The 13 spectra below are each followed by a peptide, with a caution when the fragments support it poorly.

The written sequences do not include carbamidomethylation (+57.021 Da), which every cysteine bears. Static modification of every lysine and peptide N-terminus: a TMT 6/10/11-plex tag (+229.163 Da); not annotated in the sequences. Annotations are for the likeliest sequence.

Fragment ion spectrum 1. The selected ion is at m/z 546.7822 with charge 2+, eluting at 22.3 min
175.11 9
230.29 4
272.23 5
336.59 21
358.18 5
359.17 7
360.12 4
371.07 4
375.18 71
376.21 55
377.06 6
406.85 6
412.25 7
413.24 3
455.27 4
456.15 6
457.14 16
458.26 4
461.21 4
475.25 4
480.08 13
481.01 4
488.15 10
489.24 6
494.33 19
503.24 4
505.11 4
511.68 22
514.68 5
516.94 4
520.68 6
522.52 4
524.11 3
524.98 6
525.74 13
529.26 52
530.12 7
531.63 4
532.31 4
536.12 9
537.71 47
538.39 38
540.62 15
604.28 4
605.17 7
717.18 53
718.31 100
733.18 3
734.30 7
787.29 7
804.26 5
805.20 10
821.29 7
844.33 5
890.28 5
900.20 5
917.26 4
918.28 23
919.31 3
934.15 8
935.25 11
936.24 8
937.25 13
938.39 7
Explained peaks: 175.11: y1; 359.17: b1; 375.18: y3; 488.15: b2; 604.28: y5; 717.18: b4; 733.18: y6; 787.29: b5-17; 804.26: b5; 917.26: b6
Proposed sequence: EENDSLR isolated at M+1 (probable, 90%)
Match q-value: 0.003

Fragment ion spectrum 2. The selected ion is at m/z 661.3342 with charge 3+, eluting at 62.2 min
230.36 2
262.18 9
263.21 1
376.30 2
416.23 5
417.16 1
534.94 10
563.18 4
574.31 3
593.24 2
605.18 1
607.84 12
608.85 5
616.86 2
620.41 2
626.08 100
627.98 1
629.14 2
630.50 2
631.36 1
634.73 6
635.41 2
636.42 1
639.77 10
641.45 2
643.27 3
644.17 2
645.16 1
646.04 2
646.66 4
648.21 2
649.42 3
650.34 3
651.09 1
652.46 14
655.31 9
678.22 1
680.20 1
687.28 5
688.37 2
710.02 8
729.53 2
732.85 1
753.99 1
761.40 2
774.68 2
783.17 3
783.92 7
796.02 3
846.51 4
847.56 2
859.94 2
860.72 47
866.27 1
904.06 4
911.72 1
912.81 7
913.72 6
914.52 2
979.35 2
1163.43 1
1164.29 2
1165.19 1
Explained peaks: 262.18: y2; 416.23: b2; 417.16: b2+i; 534.94: y9(2+); 563.18: y5; 639.77: y11-17(2+); 652.46: b10(2+); 655.31: precursor-18(3+); 687.28: b5; 688.37: b5+i; 710.02: b11(2+); 796.02: b13(2+); 860.72: b14(2+); 904.06: b15(2+)
Proposed sequence: ADTGIPESFRDTAESR isolated at M+1 (confident, 99%)
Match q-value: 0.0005

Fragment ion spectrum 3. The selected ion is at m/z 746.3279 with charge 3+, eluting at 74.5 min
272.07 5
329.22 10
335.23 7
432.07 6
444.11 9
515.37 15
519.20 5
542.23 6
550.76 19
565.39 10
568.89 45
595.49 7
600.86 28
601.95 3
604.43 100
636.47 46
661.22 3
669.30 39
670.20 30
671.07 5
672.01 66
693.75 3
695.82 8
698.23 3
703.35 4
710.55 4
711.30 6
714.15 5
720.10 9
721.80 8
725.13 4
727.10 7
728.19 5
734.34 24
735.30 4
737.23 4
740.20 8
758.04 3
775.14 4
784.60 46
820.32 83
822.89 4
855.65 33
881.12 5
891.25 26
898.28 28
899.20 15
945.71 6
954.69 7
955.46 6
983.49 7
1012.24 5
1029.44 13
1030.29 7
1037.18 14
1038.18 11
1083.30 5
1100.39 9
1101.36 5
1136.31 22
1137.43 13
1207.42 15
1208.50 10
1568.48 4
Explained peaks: 272.07: y2; 329.22: y3; 335.23: y6(2+); 444.11: y4; 515.37: y9(2+); 550.76: y10(2+); 568.89: b8(2+); 604.43: b9(2+); 669.30: y6; 727.10: b11(2+); 740.20: precursor-18(3+); 784.60: b12(2+) or y7; 898.28: y8; 899.20: y8+i; 1029.44: y9; 1030.29: y9+i; 1037.18: b7; 1038.18: b7+i; 1100.39: y10; 1101.36: y10+i; 1136.31: b8; 1137.43: b8+i; 1207.42: b9; 1208.50: b9+i
Proposed sequence: FEEDDGDVAMNDPQDGPR isolated at M+1 (confident, 99%)
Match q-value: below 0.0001

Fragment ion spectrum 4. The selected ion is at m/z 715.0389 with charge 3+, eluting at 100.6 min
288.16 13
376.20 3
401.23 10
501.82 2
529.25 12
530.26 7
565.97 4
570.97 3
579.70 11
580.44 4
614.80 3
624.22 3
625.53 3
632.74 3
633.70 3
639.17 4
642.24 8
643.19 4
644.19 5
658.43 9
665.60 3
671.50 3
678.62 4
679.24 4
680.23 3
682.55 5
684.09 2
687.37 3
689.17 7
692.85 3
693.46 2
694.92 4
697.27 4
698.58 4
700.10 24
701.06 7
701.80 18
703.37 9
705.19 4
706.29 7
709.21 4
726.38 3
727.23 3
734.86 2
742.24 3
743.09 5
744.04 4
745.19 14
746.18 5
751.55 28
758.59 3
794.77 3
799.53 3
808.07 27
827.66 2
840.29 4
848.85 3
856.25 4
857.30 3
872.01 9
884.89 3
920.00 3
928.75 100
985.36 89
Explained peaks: 288.16: y2; 401.23: y3; 529.25: y4; 579.70: b10(2+); 642.24: y5; 643.19: y5+i; 658.43: b5; 700.10: y12(2+); 701.80: b12(2+); 745.19: b6; 746.18: b6+i; 751.55: b13(2+); 808.07: b14(2+); 872.01: b15(2+); 928.75: b16(2+); 985.36: y8 or b17(2+)
Proposed sequence: AGN[Deamidated]GQSPCGVEDVLQLLR (probable, 90%)
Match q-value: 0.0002

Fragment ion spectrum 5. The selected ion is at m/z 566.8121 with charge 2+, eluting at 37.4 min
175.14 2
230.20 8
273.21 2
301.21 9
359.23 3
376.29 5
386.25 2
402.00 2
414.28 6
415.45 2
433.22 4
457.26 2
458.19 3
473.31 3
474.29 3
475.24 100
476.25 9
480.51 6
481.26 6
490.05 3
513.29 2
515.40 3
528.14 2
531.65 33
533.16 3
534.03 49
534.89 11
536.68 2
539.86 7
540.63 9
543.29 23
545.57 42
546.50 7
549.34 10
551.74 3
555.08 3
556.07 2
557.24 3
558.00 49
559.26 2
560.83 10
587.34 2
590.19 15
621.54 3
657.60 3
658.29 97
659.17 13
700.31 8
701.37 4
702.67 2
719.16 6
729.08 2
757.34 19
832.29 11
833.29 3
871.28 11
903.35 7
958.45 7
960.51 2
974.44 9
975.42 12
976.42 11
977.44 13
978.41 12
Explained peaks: 175.14: y1; 273.21: a1; 301.21: b1; 386.25: a2; 414.28: b2; 415.45: b2+i; 457.26: y4-18; 458.19: y4-17; 475.24: y4; 476.25: y4+i; 515.40: a3; 543.29: b3; 558.00: precursor-18(2+); 590.19: y5; 658.29: b4; 659.17: b4+i; 719.16: y6; 757.34: b5; 832.29: y7; 833.29: y7+i; 871.28: b6; 958.45: b7
Proposed sequence: ALEDVNSR (confident, 99%)
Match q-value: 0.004

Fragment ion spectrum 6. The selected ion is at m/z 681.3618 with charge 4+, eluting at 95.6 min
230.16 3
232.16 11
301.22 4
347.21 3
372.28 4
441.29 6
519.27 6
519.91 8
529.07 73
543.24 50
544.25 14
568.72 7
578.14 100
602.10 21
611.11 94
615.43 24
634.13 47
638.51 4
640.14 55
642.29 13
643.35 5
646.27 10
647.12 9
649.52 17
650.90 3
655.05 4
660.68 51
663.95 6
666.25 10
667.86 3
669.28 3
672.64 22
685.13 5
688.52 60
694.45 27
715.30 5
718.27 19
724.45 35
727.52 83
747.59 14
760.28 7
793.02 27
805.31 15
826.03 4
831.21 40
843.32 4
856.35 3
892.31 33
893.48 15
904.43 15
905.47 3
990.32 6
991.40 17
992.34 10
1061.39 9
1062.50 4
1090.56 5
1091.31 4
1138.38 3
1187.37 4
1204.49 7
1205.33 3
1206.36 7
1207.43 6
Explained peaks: 232.16: y2; 347.21: y3; 529.07: b10(3+); 543.24: y5; 544.25: y5+i; 578.14: b11(3+); 611.11: b12(3+); 615.43: b7(2+); 638.51: y11(2+); 640.14: b13(3+); 642.29: y6; 643.35: y6+i; 650.90: b8(2+); 694.45: b14(3+); 724.45: b9(2+); 727.52: b15(3+); 747.59: y13(2+); 793.02: b10(2+); 805.31: y7; 831.21: b18(3+); 856.35: b4; 892.31: y8; 893.48: y8+i; 991.40: y9; 992.34: y9+i; 1090.56: b15(2+); 1138.38: y10
Proposed sequence: TPAKEEDAFHFVSYVPVN[Deamidated]GR (confident, 98%)
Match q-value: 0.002

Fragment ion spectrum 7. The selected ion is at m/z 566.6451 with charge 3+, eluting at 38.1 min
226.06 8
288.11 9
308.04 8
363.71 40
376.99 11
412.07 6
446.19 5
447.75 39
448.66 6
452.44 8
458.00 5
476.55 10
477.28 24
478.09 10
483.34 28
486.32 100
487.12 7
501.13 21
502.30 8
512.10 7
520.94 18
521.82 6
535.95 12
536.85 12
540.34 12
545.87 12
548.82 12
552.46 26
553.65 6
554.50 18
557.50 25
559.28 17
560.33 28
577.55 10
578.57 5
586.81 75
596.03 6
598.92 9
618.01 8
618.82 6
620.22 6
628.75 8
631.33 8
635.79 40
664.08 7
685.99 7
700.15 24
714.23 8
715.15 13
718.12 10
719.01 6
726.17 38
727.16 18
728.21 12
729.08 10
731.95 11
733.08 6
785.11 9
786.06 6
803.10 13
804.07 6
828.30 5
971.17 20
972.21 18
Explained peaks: 363.71: b5(2+); 446.19: y4; 447.75: b7(2+); 483.34: b8(2+); 486.32: y10(2+); 501.13: b3; 502.30: b3+i; 540.34: b9(2+); 598.92: y12(2+); 618.01: y6; 718.12: b13(2+); 726.17: b5; 727.16: b5+i; 731.95: y7; 733.08: y7+i; 803.10: y8; 804.07: y8+i; 971.17: y10
Proposed sequence: VTAPQPAANGDLASR isolated at M+1 (probable, 90%)
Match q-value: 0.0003

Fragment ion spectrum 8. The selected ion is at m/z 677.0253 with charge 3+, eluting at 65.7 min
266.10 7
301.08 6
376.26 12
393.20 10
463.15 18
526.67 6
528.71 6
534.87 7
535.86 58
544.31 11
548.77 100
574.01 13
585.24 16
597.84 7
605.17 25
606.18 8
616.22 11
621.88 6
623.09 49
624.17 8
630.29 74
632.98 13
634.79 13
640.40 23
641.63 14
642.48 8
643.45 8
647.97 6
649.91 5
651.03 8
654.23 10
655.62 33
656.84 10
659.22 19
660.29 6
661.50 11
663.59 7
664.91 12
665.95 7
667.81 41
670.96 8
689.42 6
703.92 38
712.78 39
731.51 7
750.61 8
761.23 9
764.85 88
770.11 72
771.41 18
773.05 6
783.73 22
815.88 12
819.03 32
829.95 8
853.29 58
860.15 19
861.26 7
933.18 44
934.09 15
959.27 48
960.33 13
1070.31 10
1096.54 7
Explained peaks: 376.26: y1; 463.15: y2; 526.67: y6-18(2+); 535.86: y6(2+); 548.77: b8(2+); 585.24: y7(2+); 605.17: b3; 606.18: b3+i; 623.09: y3; 624.17: y3+i; 630.29: b9(2+); 634.79: y8(2+); 670.96: precursor-18(3+); 703.92: b10(2+); 712.78: y10(2+); 761.23: b5; 770.11: y4 or y11(2+); 783.73: b11(2+); 819.03: y12(2+); 860.15: b6; 861.26: b6+i; 933.18: y5; 934.09: y5+i; 959.27: b7; 960.33: b7+i; 1070.31: y6; 1096.54: b8
Proposed sequence: YPN[Deamidated]GVVVHYFCSK (confident, 98%)
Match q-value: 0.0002

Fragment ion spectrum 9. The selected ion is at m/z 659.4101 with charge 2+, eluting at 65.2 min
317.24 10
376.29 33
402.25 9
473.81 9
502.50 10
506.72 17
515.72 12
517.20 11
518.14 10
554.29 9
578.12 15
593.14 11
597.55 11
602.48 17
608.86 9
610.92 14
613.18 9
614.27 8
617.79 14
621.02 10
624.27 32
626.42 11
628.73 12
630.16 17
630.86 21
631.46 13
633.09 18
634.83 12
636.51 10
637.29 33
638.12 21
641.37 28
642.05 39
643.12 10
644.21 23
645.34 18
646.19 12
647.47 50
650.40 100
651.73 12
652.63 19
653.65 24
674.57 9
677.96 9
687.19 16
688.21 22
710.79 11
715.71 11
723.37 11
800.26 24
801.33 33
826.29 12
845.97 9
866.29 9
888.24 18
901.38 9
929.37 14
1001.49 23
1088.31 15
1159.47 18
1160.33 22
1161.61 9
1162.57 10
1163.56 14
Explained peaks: 402.25: a2; 517.20: b3; 630.16: b4; 650.40: precursor-18(2+); 687.19: b5; 688.21: y6; 800.26: b6; 801.33: y7; 888.24: y8; 929.37: b7; 1001.49: y9
Proposed sequence: SLSLGLQ[Deamidated]TLR (unlikely, 25%); else SLISTNPK (unlikely, 5%); else anything else (likely, 70%)

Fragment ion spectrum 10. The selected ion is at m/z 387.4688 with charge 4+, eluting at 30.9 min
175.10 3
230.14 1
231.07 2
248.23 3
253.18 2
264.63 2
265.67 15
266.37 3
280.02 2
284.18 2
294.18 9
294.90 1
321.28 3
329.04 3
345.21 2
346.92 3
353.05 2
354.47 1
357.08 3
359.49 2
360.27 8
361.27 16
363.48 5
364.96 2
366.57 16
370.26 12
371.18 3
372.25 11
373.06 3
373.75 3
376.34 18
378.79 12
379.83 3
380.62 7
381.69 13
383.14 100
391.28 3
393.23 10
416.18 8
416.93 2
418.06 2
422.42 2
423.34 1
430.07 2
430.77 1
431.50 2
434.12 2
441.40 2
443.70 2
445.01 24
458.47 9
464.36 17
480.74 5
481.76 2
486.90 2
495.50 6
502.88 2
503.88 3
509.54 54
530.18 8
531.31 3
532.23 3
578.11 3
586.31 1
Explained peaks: 175.10: y1; 265.67: y3(2+); 294.18: b1(2+); 383.14: precursor-18(4+); 393.23: y2; 416.18: b3(2+); 445.01: b4(2+); 458.47: b7(3+); 480.74: y7(2+); 509.54: b5(2+); 530.18: y3; 531.31: y3+i
Proposed sequence: KPFGEHW[Dioxidation]R (probable, 90%)
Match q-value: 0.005

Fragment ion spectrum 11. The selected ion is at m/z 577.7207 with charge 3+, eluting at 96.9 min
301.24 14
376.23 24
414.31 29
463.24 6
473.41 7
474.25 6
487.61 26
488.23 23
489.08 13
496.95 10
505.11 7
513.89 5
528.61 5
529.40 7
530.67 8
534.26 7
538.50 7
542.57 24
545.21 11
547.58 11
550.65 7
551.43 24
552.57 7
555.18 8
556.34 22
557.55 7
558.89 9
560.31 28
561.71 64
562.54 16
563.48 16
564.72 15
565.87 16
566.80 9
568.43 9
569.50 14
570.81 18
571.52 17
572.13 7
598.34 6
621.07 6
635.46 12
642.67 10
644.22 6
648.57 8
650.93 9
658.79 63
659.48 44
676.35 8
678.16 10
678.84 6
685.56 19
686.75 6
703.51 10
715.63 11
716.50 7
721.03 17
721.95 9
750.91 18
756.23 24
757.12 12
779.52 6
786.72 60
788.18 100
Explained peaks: 301.24: b1; 376.23: y1; 414.31: b2; 560.31: y3; 561.71: y8(2+); 571.52: precursor-18(3+); 658.79: y10(2+); 659.48: y4; 678.16: b11(2+); 703.51: b5-18; 715.63: y11(2+)
Proposed sequence: ALPPLPRPVALK isolated at M+1 (confident, 99%)
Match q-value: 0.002

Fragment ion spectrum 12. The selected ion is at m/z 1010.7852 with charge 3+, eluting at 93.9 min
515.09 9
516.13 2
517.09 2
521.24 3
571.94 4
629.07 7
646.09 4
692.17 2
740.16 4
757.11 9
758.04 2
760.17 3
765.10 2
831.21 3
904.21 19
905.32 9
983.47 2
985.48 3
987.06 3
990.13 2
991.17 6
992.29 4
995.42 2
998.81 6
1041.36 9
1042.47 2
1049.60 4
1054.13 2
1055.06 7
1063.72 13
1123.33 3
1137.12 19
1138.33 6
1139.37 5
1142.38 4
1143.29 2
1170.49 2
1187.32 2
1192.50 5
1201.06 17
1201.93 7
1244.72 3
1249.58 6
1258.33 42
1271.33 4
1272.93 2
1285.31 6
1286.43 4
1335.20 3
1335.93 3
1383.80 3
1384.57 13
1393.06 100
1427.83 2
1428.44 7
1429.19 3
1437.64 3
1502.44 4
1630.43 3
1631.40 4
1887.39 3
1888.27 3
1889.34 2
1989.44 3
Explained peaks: 515.09: y5; 516.13: y5+i; 629.07: y6; 646.09: b4; 740.16: y7-17; 757.11: y7; 758.04: y7+i; 760.17: b5; 831.21: b6; 904.21: y8; 905.32: y8+i; 991.17: b7; 992.29: b7+i; 1041.36: y9; 1042.47: y9+i; 1063.72: b16(2+); 1137.12: b17(2+); 1138.33: b8; 1139.37: b8+i; 1142.38: y10; 1143.29: y10+i; 1201.06: b18(2+); 1258.33: b19(2+); 1271.33: y11; 1285.31: b9; 1286.43: b9+i; 1393.06: b22(2+); 1427.83: b23(2+); 1630.43: b12
Proposed sequence: MGVENACFFSEEQETHFQNPGDAR isolated at M+1 (confident, 99%)
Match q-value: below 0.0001

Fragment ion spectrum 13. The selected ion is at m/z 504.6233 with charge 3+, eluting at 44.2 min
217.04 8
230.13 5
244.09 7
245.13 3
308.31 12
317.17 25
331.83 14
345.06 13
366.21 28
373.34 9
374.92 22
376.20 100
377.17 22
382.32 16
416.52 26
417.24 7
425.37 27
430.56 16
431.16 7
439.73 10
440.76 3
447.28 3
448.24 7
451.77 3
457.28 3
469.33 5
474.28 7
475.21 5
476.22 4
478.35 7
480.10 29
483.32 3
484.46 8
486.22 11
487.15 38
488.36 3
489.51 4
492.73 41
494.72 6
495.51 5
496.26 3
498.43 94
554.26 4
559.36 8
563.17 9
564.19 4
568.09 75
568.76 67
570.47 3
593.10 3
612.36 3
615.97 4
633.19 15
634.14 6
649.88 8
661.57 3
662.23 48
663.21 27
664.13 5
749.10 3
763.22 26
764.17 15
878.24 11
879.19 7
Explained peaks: 317.17: y3(2+); 331.83: b4(2+); 373.34: b5-18(2+); 374.92: y4(2+); 376.20: y1; 377.17: y1+i; 382.32: b5(2+); 425.37: y5(2+); 430.56: b6-18(2+); 439.73: b6(2+); 487.15: y2-18; 498.43: precursor-18(3+); 559.36: b8-18(2+); 563.17: b3; 564.19: b3+i; 568.09: b8(2+); 633.19: y3; 634.14: y3+i; 662.23: b4; 663.21: b4+i; 763.22: b5; 764.17: b5+i; 878.24: b6; 879.19: b6+i
Proposed sequence: GLYVTDQEK isolated at M+1 (probable, 85%); else anything else (unlikely, 15%)
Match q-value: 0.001

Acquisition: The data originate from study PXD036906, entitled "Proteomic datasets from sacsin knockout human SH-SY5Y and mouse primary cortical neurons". Sample: Mus musculus. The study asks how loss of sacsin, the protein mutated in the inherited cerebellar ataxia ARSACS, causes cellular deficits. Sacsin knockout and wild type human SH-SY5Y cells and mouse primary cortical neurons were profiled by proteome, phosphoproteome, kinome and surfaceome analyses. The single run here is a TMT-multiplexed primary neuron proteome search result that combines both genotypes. Cleaved with trypsin. The fragmentation method was CID. MS2 resolution: low (0.5 m/z tolerance).